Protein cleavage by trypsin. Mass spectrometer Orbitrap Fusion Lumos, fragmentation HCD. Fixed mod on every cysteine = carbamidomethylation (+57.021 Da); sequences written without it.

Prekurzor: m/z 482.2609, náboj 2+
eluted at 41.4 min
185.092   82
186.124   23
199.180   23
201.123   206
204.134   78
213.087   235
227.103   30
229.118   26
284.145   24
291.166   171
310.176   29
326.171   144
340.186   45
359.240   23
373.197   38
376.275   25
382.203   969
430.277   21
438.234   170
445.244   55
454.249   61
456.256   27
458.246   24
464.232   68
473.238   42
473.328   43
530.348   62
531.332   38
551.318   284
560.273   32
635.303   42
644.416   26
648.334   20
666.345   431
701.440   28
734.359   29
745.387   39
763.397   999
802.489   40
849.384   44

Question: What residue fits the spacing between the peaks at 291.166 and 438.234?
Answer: Delta = 147.068; match: phenylalanine (F) (residue mass 147.068).

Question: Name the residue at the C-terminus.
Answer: Lysine (K).

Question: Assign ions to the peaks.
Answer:
mz,ion
204.134,y2
291.166,y3
438.234,y4
551.318,y5
666.345,y6
763.397,y7
382.203,y7 2+
201.123,b2
186.124,y2-H2O
648.334,y6-H2O
745.387,y7-H2O
373.197,y7-H2O 2+
185.092,PD-CO internal
213.087,PD internal
229.118,DL internal
326.171,LPD internal
473.238,PDLF internal
560.273,PDLFS internal

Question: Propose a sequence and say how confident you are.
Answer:
  SLPDLFSGK: 99%

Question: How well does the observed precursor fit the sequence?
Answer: The error is -0.1 ppm, given a calculated m/z of 482.2609.